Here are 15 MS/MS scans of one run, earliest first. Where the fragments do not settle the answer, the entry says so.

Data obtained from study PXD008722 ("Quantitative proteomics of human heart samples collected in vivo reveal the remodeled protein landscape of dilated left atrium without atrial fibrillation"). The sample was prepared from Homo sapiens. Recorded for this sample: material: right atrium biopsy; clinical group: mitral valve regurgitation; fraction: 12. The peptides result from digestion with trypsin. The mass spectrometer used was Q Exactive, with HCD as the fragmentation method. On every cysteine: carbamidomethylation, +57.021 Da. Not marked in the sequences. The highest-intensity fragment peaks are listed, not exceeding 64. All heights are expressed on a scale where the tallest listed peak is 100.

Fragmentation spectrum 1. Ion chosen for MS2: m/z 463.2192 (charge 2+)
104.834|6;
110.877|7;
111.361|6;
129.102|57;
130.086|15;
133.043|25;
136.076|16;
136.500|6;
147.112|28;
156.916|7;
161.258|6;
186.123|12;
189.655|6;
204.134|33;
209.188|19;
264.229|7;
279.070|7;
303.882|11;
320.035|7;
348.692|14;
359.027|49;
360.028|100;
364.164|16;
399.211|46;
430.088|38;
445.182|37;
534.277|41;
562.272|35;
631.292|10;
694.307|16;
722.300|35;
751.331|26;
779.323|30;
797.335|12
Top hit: RGANYCGK
Certainty: fairly confident, 95%
PTMs: only the fixed ones; Mass error: +0.3 ppm; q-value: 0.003
Peak labels: y1-H2O = 129.102; b4 = 399.211; a5 = 534.277; b6 = 722.300; b5 = 562.272; y2 = 204.134; b7 = 779.323; y1 = 147.112; a7 = 751.331; C(cam) immonium = 133.043; Y immonium = 136.076; y3 = 364.164; a6 = 694.307; y1-NH3 = 130.086; y2-H2O = 186.123

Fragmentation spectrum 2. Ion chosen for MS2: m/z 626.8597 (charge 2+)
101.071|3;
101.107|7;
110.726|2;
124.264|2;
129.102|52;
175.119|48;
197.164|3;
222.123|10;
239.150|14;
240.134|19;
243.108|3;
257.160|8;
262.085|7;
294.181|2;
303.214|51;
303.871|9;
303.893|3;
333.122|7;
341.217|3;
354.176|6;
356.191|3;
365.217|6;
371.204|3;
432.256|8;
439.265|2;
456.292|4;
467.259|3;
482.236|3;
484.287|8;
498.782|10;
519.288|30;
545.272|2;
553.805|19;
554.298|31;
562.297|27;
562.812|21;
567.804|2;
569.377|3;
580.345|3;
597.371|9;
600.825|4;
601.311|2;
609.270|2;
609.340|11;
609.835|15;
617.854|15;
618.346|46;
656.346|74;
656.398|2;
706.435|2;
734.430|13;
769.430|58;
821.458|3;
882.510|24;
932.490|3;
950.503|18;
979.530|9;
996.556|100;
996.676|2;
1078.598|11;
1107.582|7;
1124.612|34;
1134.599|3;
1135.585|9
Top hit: KQNLLHSEKR
Certainty: confident, 99%
PTMs: none; Mass error: +0.1 ppm; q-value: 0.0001
Peak labels: y8 = 996.556; y5 = 656.346; y6 = 769.430; y2 = 303.214; y1 = 175.119; prec-NH3(2+) = 618.346; y9 = 1124.612; y9-NH3(2+) = 554.298; y4 = 519.288; y7 = 882.510; y9(2+) = 562.812; b2-NH3 = 240.134; y9-H2O(2+) = 553.805; b8 = 950.503; prec-H2O(2+) = 617.854; b2-H2O = 239.150; b6 = 734.430; b9 = 1078.598; y8(2+) = 498.782; y8-NH3 = 979.530; b5 = 597.371; b4 = 484.287; y3 = 432.256; b2 = 257.160; a1 = 101.107; y9-NH3 = 1107.582; b3-NH3 = 354.176; a4 = 456.292; b4-NH3 = 467.259; b3 = 371.204; internal NLL = 341.217; b5-NH3 = 580.345; a5 = 569.377; Q immonium = 101.071; internal QNL = 356.191; b7 = 821.458; b8-H2O = 932.490; internal QN = 243.108; internal HSEK = 482.236; a6 = 706.435

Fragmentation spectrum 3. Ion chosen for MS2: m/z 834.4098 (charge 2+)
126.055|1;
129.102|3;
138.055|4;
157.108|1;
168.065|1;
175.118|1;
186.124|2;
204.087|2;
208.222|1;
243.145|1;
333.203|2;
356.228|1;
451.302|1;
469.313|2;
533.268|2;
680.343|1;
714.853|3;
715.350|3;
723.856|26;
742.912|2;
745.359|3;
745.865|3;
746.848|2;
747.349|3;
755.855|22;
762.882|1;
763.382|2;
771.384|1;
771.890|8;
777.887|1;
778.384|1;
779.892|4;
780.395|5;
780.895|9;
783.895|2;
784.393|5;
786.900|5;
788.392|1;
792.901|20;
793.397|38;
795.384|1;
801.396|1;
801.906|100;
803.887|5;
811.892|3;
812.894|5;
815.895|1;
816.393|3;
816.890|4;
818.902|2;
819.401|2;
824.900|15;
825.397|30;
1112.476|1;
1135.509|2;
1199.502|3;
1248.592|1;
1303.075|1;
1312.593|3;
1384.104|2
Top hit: LGGKLSSEDKETM[Oxidation]EK
Certainty: tentative, 60%
Peak labels: prec-H2O(2+) = 825.397; y1-H2O = 129.102; y10 = 1199.502; y11 = 1312.593; y10-CH4SO = 1135.509; b5 = 469.313; b4 = 356.228; y11-CH4SO = 1248.592; b5-H2O = 451.302; y9 = 1112.476

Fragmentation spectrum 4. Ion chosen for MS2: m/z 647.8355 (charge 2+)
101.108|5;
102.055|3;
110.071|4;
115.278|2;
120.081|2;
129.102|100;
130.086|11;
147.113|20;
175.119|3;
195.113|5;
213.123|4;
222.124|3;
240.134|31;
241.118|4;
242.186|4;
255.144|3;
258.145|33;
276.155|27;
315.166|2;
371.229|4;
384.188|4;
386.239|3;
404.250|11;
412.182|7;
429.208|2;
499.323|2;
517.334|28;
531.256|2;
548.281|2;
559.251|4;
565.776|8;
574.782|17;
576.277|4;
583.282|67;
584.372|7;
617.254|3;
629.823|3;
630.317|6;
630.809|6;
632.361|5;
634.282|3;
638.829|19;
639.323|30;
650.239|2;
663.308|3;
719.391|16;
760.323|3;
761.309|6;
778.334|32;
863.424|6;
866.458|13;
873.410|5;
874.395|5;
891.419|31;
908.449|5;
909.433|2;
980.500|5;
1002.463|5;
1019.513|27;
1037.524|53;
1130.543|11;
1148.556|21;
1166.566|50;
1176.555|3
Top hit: KEGNFSDLKEK
Certainty: confident, 99%
PTMs: none; Mass error: -0.0 ppm; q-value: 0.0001
Peak labels: y1-H2O = 129.102; y9 = 1037.524; y10 = 1166.566; b2 = 258.145; b7 = 778.334; b2-H2O = 240.134; b8 = 891.419; prec-NH3(2+) = 639.323; y4 = 517.334; y2 = 276.155; b9 = 1019.513; b10 = 1148.556; y1 = 147.113; prec-H2O(2+) = 638.829; b10(2+) = 574.782; y6 = 719.391; y7 = 866.458; y1-NH3 = 130.086; y3 = 404.250; b10-H2O = 1130.543; b10-H2O(2+) = 565.776; b4-NH3 = 412.182; b7-NH3 = 761.309; a8 = 863.424; b8-H2O = 873.410; y8 = 980.500; b8-NH3 = 874.395; a1 = 101.108; y5 = 632.361; b2-NH3 = 241.118; b5-NH3 = 559.251; b5 = 576.277; internal LK = 242.186; internal LKE = 371.229; y3-H2O = 386.239; b7-H2O = 760.323; b6 = 663.308; E immonium = 102.055; y4-H2O = 499.323; b3 = 315.166; b4 = 429.208; F immonium = 120.081; a5 = 548.281

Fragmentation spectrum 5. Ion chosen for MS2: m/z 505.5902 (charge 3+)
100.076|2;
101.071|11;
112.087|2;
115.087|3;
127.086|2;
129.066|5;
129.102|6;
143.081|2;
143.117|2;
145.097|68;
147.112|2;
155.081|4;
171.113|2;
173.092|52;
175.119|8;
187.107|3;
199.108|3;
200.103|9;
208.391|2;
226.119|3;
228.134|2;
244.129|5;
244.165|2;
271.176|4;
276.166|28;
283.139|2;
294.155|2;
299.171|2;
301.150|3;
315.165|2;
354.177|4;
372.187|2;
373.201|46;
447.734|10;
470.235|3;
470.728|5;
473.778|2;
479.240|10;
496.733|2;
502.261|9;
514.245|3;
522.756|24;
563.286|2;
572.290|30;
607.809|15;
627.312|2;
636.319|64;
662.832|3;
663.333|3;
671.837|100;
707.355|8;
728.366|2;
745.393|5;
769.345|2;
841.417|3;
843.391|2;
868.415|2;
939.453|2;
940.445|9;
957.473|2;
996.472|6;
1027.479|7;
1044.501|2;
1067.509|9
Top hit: TAAGAVSPDSRPETR
Certainty: confident, 99%
PTMs: none; Mass error: +0.2 ppm; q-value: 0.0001
Peak labels: y13(2+) = 671.837; a2 = 145.097; y12(2+) = 636.319; b2 = 173.092; y6(2+) = 373.201; y10(2+) = 572.290; y2 = 276.166; y9(2+) = 522.756; y11(2+) = 607.809; internal AG-CO = 101.071; y8(2+) = 479.240; internal AAG = 200.103; y8-NH3 = 940.445; y4 = 502.261; y1 = 175.119; y14(2+) = 707.355; y9-NH3 = 1027.479; b11-NH3 = 996.472; y8-NH3(2+) = 470.728; b3 = 244.129; internal AG = 129.066; y6 = 745.393; b2-H2O = 155.081; b5-H2O = 354.177; b3-H2O = 226.119; internal AA-CO = 115.087; y9-NH3(2+) = 514.245; y13-H2O(2+)+i = 663.333; y8-H2O(2+) = 470.235; y13-H2O(2+) = 662.832; internal VS = 187.107; b4 = 301.150; y6-NH3 = 728.366; y8 = 957.473; y9 = 1044.501; internal AA = 143.081; b5 = 372.187; b4-H2O = 283.139; internal GAV = 228.134; y7-NH3 = 843.391; internal AGAV = 299.171; internal GAVS = 315.165; internal AV-CO = 143.117; R-NH3 immonium = 112.087; y10-H2O(2+) = 563.286; internal AV = 171.113; y12-H2O(2+) = 627.312

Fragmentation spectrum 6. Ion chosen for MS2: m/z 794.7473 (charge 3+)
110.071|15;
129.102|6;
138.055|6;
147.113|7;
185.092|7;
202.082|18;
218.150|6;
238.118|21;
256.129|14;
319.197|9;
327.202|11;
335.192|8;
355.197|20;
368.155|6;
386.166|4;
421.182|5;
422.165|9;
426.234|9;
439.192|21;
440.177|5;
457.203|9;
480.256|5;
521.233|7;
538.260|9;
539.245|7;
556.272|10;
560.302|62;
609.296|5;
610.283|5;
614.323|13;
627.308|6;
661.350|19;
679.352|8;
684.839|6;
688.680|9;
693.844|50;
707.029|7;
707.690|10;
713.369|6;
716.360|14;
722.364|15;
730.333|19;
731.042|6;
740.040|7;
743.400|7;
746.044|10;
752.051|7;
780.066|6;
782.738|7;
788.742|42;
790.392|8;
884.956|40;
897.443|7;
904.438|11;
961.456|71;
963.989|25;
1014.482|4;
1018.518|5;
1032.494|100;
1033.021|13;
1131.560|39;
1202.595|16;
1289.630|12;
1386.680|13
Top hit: AAGSTRQPIRGYVQPADTGHTAK
Certainty: fairly confident, 90%
PTMs: none; Mass error: +0.0 ppm; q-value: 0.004
Peak labels: prec-H2O(3+) = 788.742; b17(2+) = 884.956; b19(2+) = 963.989; H immonium = 110.071; y6 = 614.323; y3 = 319.197; y1 = 147.113; b14(2+) = 743.400; y9 = 897.443; y1-H2O = 129.102; y2 = 218.150
Likely co-fragmented peptide: SNPSAVAGNETPGASTK (2+), giving b2 = 202.082; y3 = 335.192; b4 = 386.166; b5 = 457.203; b6 = 556.272; y6 = 560.302; b7 = 627.308; y7 = 661.350; y8 = 790.392; y9 = 904.438; y10 = 961.456; y11 = 1032.494; y12 = 1131.560; y13 = 1202.595; y14 = 1289.630; y15 = 1386.680

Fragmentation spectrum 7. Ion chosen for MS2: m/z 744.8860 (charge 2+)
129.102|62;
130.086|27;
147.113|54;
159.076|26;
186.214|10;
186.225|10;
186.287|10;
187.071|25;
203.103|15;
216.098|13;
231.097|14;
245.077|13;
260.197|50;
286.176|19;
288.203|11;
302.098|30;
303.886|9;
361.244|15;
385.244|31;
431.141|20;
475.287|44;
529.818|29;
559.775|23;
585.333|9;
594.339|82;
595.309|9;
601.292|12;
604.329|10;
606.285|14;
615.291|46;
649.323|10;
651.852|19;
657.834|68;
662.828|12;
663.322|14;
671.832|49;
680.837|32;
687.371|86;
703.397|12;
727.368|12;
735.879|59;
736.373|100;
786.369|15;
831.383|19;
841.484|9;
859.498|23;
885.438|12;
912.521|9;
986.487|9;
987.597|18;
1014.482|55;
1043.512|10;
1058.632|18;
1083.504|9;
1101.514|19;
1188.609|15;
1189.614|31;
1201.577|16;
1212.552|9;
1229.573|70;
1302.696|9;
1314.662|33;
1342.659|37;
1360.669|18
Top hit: DADEAKRVESQLK
Certainty: confident, 99%
PTMs: none; Mass error: -0.4 ppm; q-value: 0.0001
Peak labels: prec-NH3(2+) = 736.373; y12(2+) = 687.371; y10(2+) = 594.339; b11 = 1229.573; y1-H2O = 129.102; prec-H2O(2+) = 735.879; b9 = 1014.482; y1 = 147.113; y2 = 260.197; b12(2+) = 671.832; b11(2+) = 615.291; y4 = 475.287; b12 = 1342.659; a12 = 1314.662; b3 = 302.098; y9(2+) = 529.818; y1-NH3 = 130.086; a2 = 159.076; b2 = 187.071; y7 = 859.498; b4 = 431.141; y11(2+) = 651.852; b10 = 1101.514; y9 = 1058.632; y8 = 987.597; a11 = 1201.577; b7 = 786.369; b11-H2O(2+) = 606.285; b12-NH3(2+) = 663.322; internal DE = 245.077; internal SQ = 216.098; b8 = 885.438; b12-H2O(2+) = 662.828; y6 = 703.397; y5 = 604.329; a9 = 986.487; y11 = 1302.696; b10-H2O = 1083.504; y7-H2O = 841.484; y10-H2O(2+) = 585.333; b11-NH3 = 1212.552

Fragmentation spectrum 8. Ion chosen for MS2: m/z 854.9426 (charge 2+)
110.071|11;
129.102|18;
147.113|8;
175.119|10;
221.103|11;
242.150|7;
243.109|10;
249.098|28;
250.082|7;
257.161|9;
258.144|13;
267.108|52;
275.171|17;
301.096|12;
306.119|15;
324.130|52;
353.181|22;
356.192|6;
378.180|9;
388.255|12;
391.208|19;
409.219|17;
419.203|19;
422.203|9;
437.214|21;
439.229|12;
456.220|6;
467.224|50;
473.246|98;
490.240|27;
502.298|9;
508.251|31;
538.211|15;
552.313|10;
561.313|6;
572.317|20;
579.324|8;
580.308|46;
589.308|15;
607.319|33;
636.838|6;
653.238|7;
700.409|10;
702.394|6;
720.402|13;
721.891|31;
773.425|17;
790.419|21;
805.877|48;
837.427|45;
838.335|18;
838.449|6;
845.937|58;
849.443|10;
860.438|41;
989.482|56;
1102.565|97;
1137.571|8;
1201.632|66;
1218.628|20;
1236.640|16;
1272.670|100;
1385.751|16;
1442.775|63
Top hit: EHGIAVLECKVPNSR
Certainty: confident, 99%
PTMs: only the fixed ones; Mass error: -1.2 ppm; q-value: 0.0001
Peak labels: y11 = 1272.670; y4 = 473.246; y9 = 1102.565; y10 = 1201.632; y13 = 1442.775; prec-H2O(2+) = 845.937; y8 = 989.482; b3 = 324.130; b2 = 267.108; y7 = 860.438; b6 = 607.319; y13(2+) = 721.891; b5 = 508.251; b2-H2O = 249.098; b5-H2O = 490.240; b4 = 437.214; y14(2+) = 790.419; b11-H2O = 1218.628; y5 = 572.317; b4-H2O = 419.203; a4 = 409.219; y12 = 1385.751; b11 = 1236.640; b3-H2O = 306.119; b6-H2O = 589.308; b7 = 720.402; H immonium = 110.071; y6 = 700.409; y1 = 175.119; b8 = 849.443; b10 = 1137.571; a6 = 579.324; internal GIA = 242.150; b7-H2O = 702.394; y11(2+) = 636.838; y4-NH3 = 456.220

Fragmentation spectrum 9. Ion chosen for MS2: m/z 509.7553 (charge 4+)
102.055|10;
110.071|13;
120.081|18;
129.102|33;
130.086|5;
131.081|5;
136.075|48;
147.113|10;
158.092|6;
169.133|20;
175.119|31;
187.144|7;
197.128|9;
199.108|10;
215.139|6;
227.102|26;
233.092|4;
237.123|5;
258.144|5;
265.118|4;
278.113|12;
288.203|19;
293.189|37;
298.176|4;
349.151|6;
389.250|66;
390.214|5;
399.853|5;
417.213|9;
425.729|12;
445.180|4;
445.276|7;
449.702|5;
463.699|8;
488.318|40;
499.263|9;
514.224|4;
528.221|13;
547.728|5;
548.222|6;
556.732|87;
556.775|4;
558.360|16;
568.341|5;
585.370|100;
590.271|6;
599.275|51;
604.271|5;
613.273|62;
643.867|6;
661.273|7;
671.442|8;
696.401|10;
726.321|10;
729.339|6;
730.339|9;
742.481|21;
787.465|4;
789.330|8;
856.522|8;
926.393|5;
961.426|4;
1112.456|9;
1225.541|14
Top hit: YTCHVQHEGLPEPVTLR
Certainty: confident, 99%
PTMs: only the fixed ones; Mass error: -1.2 ppm; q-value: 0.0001
Peak labels: y5 = 585.370; b9(2+) = 556.732; y3 = 389.250; b10(2+) = 613.273; Y immonium = 136.075; y4 = 488.318; y5(2+) = 293.189; y1 = 175.119; internal PE = 227.102; internal PV-CO = 169.133; y2 = 288.203; b10 = 1225.541; b8(2+) = 528.221; H immonium = 110.071; internal PE-CO = 199.108; b12(2+) = 726.321; y6-H2O = 696.401; E immonium = 102.055; internal PV = 197.128; b9 = 1112.456; b7(2+) = 463.699; b6 = 789.330; b5 = 661.273; internal TL-CO = 187.144; internal TL = 215.139; y1-NH3 = 158.092; b9-NH3(2+) = 548.222; a2 = 237.123; b9-H2O(2+) = 547.728; b10-H2O(2+) = 604.271; b7 = 926.393; y5-NH3 = 568.341; internal PVT = 298.176; b2 = 265.118
Likely co-fragmented peptide: YNALLAVQK (2+), giving y1 = 147.113; b2 = 278.113; b3 = 349.151; y4 = 445.276; y5 = 558.360; y6 = 671.442; y7 = 742.481; y8 = 856.522

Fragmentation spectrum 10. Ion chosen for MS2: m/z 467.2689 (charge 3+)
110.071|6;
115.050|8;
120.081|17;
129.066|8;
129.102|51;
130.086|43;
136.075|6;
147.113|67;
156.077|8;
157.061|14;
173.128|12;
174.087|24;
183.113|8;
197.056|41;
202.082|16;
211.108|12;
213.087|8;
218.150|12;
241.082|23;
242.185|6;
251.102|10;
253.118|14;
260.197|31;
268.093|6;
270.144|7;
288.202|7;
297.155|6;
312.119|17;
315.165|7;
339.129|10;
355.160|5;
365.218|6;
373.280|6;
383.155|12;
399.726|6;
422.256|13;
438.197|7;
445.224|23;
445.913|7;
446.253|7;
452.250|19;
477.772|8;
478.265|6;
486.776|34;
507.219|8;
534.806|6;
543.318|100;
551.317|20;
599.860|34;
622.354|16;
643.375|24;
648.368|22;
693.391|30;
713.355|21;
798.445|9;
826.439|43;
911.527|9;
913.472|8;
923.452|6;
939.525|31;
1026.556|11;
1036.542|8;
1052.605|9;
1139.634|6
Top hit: NSLLERENALLK
Certainty: confident, 99%
PTMs: none; Mass error: +1.3 ppm; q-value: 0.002
Peak labels: y9(2+) = 543.318; y1 = 147.113; y1-H2O = 129.102; y1-NH3 = 130.086; y10(2+) = 599.860; y8(2+) = 486.776; y2 = 260.197; a2 = 174.087; y11(2+) = 643.375; b2 = 202.082; y7(2+) = 422.256; y8-H2O(2+) = 477.772; b3 = 315.165; y3 = 373.280; y8-NH3(2+) = 478.265; y9-NH3(2+) = 534.806; y2-H2O = 242.185; b3-H2O = 297.155

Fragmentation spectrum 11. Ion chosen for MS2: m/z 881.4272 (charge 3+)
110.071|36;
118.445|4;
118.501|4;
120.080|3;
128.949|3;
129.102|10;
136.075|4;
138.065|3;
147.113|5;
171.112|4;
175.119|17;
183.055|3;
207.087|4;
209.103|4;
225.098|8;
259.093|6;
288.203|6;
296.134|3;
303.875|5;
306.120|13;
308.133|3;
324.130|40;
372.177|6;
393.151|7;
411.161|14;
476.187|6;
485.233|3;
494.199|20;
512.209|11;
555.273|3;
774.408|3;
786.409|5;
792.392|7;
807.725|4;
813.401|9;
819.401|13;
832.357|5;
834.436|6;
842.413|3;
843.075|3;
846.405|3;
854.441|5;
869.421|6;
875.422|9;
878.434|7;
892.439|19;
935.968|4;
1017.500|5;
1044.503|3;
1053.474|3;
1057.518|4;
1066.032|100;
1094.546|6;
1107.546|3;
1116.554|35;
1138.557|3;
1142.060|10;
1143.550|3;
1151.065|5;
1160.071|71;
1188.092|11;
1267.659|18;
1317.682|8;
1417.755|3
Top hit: DAHSTPYYYARPQTLPLSYQDR
Certainty: fairly confident, 90%
PTMs: none; Mass error: +1.4 ppm; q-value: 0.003
Peak labels: y17(2+) = 1066.032; y19(2+) = 1160.071; b3 = 324.130; H immonium = 110.071; y18(2+) = 1116.554; b5-H2O = 494.199; y1 = 175.119; b4 = 411.161; y20(3+) = 819.401; b3-H2O = 306.120; b5 = 512.209; prec-H2O(3+) = 875.422; y11 = 1317.682; internal HS = 225.098; y7 = 878.434; b4-H2O = 393.151; y19-H2O(2+) = 1151.065; y14(2+) = 854.441; y16(2+) = 1017.500; y15(2+) = 935.968; internal HS-H2O = 207.087; y17-NH3(2+) = 1057.518; Y immonium = 136.075; internal AH = 209.103; y18-H2O(2+) = 1107.546; a3 = 296.134

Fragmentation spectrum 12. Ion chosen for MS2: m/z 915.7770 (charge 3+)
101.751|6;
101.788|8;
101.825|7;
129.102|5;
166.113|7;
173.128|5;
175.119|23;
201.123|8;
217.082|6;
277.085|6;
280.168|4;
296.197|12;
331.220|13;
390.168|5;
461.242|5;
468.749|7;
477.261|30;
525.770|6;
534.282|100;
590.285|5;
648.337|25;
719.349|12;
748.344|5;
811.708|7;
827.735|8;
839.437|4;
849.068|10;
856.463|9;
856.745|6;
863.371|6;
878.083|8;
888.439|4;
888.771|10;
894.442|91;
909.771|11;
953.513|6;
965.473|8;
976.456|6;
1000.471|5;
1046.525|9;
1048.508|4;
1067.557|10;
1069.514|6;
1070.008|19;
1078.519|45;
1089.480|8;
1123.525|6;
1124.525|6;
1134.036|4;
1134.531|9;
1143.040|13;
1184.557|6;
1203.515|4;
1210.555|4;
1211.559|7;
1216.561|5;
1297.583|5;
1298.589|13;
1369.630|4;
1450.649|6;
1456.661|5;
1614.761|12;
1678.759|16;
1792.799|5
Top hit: LSLM[Oxidation]EPESEFRDIDNPPAEVERR
Certainty: confident, 99%
PTMs: oxidation on M4; Mass error: +0.6 ppm; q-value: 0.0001
Peak labels: y9(2+) = 534.282; prec-CH4SO(3+) = 894.442; y18(2+) = 1078.519; y8(2+) = 477.261; y11(2+) = 648.337; y1 = 175.119; y18-NH3(2+) = 1070.008; b14 = 1678.759; y2 = 331.220; y19(2+) = 1143.040; b3-H2O = 296.197; b14-CH4SO = 1614.761; prec-H2O(3+) = 909.771; y9 = 1067.557; y21(3+) = 849.068; y7 = 856.463; b20-H2O(2+) = 1134.531; b2 = 201.123; y22(3+) = 878.083; y16(2+) = 965.473; y2(2+) = 166.113; y8-NH3(2+) = 468.749; y18-H2O(2+) = 1069.514; y8 = 953.513; b12 = 1450.649; y20-CH4SO(2+) = 1184.557; y9-NH3(2+) = 525.770; internal ES = 217.082; internal M[Oxidation]E = 277.085; b4 = 461.242; b15 = 1792.799; y20(2+) = 1216.561; a2 = 173.128; internal LM[Oxidation]E = 390.168; b5 = 590.285; y19-H2O(2+) = 1134.036; y4(2+) = 280.168; y7-NH3 = 839.437

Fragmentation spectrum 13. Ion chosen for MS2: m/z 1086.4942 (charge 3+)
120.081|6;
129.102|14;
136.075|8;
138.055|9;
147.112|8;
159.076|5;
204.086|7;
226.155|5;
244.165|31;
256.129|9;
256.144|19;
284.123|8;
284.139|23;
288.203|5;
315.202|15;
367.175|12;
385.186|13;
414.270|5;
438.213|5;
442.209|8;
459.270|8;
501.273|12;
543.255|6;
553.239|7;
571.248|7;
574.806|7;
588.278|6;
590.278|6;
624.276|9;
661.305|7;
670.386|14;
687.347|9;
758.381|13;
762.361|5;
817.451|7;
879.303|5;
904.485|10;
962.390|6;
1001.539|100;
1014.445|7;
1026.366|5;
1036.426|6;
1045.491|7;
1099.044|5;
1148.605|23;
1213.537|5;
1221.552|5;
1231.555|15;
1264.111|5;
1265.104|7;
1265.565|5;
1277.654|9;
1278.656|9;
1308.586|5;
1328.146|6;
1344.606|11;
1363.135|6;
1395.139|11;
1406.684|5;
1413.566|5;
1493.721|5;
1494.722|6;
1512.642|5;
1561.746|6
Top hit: DAPWTASSSEKAPDM[Oxidation]SSSEEFPSFGAQVAPK
Certainty: confident, 99%
PTMs: oxidation on M15; Mass error: +3.1 ppm; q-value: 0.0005
Peak labels: y10 = 1001.539; y2 = 244.165; y11 = 1148.605; internal PW = 284.139; internal PW-CO = 256.144; b12 = 1231.555; y3 = 315.202; y1-H2O = 129.102; y7 = 670.386; internal PWT = 385.186; internal PWT-H2O = 367.175; y10(2+) = 501.273; y9 = 904.485; y12+i = 1278.656; a3 = 256.129; b6-H2O = 624.276; y12 = 1277.654; b3 = 284.123; y1 = 147.112; b5-H2O = 553.239; b5 = 571.248; y11(2+) = 574.806; y8 = 817.451; internal PSFGAQ = 588.278; F immonium = 120.081; y14+i = 1494.722; a5 = 543.255; y14 = 1493.721; y25(2+) = 1308.586; a2 = 159.076; y13 = 1406.684; b12-H2O = 1213.537; y4 = 414.270; y2-H2O = 226.155; y23(2+) = 1221.552

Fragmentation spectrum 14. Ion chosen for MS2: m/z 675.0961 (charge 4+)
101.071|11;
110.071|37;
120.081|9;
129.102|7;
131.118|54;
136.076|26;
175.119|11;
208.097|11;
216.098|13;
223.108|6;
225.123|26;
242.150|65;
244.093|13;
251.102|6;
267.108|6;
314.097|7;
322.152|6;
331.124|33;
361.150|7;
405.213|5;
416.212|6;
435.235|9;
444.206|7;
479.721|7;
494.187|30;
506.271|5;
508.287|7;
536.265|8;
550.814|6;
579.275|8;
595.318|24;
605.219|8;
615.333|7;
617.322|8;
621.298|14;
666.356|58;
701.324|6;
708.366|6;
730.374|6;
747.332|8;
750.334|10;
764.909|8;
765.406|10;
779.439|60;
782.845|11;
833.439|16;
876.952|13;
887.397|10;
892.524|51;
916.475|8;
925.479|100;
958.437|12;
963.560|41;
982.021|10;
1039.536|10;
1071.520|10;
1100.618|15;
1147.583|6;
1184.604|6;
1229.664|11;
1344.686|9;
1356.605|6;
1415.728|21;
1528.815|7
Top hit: LQYSQDIPSHLADEHALIASYVAR
Certainty: confident, 99%
PTMs: none; Mass error: -0.2 ppm; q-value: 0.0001
Peak labels: y17(2+) = 925.479; b2 = 242.150; y7 = 779.439; y6 = 666.356; y8 = 892.524; y9 = 963.560; H immonium = 110.071; internal SQD = 331.124; internal YSQD = 494.187; b2-NH3 = 225.123; Y immonium = 136.076; y5 = 595.318; y13 = 1415.728; y15(2+) = 833.439; y10 = 1100.618; internal PSHLAD = 621.298; y16(2+) = 876.952; internal SQ = 216.098; internal QD = 244.093; y1 = 175.119; y11 = 1229.664; Q immonium = 101.071; y18(2+) = 982.021; y14(2+)+i = 765.406; y19(2+) = 1039.536; y12 = 1344.686; internal IPSH = 435.235; y17(3+) = 617.322; y17-H2O(2+) = 916.475; y14(2+) = 764.909; y14 = 1528.815; internal SQDI = 444.206; y11(2+) = 615.333; y4 = 508.287; y13(2+) = 708.366; internal EH = 267.108; internal PSH = 322.152; y10(2+) = 550.814; internal YS = 251.102; internal YS-CO = 223.108; b3 = 405.213; internal PSHLA = 506.271

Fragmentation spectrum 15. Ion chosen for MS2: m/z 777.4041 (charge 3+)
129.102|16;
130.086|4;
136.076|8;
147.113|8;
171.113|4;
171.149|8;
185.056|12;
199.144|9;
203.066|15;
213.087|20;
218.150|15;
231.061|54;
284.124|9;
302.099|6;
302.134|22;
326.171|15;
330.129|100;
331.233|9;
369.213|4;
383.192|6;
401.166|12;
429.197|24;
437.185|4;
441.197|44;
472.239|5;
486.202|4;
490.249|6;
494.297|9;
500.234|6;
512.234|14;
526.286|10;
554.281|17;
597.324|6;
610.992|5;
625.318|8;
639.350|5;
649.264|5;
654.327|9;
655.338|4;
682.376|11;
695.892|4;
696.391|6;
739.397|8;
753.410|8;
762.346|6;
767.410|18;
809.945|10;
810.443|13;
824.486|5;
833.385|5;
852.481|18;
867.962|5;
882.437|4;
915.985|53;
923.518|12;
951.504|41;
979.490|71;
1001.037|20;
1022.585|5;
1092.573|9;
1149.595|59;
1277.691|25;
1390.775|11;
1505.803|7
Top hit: DDVVAPDLDLKGLPDLCYLAK
Certainty: confident, 99%
PTMs: only the fixed ones; Mass error: +1.3 ppm; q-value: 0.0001
Peak labels: b3 = 330.129; y8 = 979.490; y10 = 1149.595; b2 = 231.061; y16(2+) = 915.985; internal PDLD = 441.197; y17(2+) = 951.504; y11 = 1277.691; b4 = 429.197; a3 = 302.134; y18(2+) = 1001.037; internal PD = 213.087; y6 = 767.410; internal PDLDL = 554.281; y1-H2O = 129.102; a2 = 203.066; y2 = 218.150; internal PDL = 326.171; y14(2+)+i = 810.443; internal PDLDLK = 682.376; y12 = 1390.775; y14(2+) = 809.945; y9 = 1092.573; internal VV = 199.144; internal APD = 284.124; y3 = 331.233; y4 = 494.297; y5 = 654.327; Y immonium = 136.076; internal VV-CO = 171.149; y13(2+) = 753.410; y1 = 147.113; y13 = 1505.803; y8(2+) = 490.249; internal PDLCYL = 762.346; b5 = 500.234; internal VAPD = 383.192; y12(2+)+i = 696.391; a5 = 472.239; y11(2+) = 639.350; internal PDLCY = 649.264; y1-NH3 = 130.086; internal VA = 171.113; y12(2+) = 695.892; internal LCY = 437.185; y7 = 882.437; internal PDLC = 486.202